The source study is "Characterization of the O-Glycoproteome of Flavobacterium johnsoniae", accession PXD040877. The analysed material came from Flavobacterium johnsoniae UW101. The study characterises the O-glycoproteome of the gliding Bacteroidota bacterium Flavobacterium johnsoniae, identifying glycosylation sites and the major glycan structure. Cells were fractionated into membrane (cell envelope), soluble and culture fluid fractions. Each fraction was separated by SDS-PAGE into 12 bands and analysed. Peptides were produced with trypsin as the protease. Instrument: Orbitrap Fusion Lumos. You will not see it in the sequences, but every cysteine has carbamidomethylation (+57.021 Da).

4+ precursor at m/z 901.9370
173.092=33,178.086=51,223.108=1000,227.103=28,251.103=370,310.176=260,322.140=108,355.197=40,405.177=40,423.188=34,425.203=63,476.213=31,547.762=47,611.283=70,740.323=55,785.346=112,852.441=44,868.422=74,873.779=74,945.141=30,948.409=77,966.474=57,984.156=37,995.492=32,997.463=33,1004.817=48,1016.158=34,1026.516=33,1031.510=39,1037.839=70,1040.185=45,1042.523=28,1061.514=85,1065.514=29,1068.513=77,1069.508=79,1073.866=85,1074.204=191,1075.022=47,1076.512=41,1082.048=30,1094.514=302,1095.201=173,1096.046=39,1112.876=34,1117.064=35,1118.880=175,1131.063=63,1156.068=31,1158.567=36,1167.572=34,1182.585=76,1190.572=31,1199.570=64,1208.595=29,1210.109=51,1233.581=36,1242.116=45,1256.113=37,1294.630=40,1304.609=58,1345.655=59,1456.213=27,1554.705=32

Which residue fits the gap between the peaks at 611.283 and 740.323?
The gap amounts to 129.040; the matching residue is glutamate (E) at residue mass 129.043.

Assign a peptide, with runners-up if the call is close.
SYATAVDYDVRPTDRPGM[Oxidation]SVISIPEKEWDYK
P(correct): 99%

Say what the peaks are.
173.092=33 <int(AT)>,178.086=51 <n/a>,223.108=1000 <a2>,227.103=28 <int(PE)>,251.103=370 <b2>,310.176=260 <y2>,322.140=108 <b3>,355.197=40 <int(PEK)>,405.177=40 <b4-H2O>,423.188=34 <b4>,425.203=63 <y3>,476.213=31 <b5-H2O>,547.762=47 <y8++>,611.283=70 <y4>,740.323=55 <y5>,785.346=112 <int(PEKEWD)>,852.441=44 <n/a>,868.422=74 <y6>,873.779=74 <y22+++>,945.141=30 <n/a>,948.409=77 <n/a>,966.474=57 <y24+++>,984.156=37 <n/a>,995.492=32 <n/a>,997.463=33 <y7>,1004.817=48 <y25+++>,1016.158=34 <n/a>,1026.516=33 <n/a>,1031.510=39 <n/a>,1037.839=70 <y26+++>,1040.185=45 <n/a>,1042.523=28 <n/a>,1061.514=85 <y27+++>,1065.514=29 <n/a>,1068.513=77 <n/a>,1069.508=79 <n/a>,1073.866=85 <n/a>,1074.204=191 <n/a>,1075.022=47 <y18-NH3++>,1076.512=41 <y8-H2O>,1082.048=30 <n/a>,1094.514=302 <y8>,1095.201=173 <y28+++>,1096.046=39 <n/a>,1112.876=34 <n/a>,1117.064=35 <n/a>,1118.880=175 <y29+++>,1131.063=63 <n/a>,1156.068=31 <n/a>,1158.567=36 <n/a>,1167.572=34 <n/a>,1182.585=76 <y20++>,1190.572=31 <y9-NH3>,1199.570=64 <b22++>,1208.595=29 <n/a>,1210.109=51 <n/a>,1233.581=36 <n/a>,1242.116=45 <n/a>,1256.113=37 <b23++>,1294.630=40 <y10>,1304.609=58 <n/a>,1345.655=59 <n/a>,1456.213=27 <n/a>,1554.705=32 <b14>

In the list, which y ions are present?
y2, y3, y4, y5, y6, y7, y8, y10, y20, y22, y24, y25, y26, y27, y28 and y29.

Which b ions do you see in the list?
b2, b3, b4, b14, b22 and b23.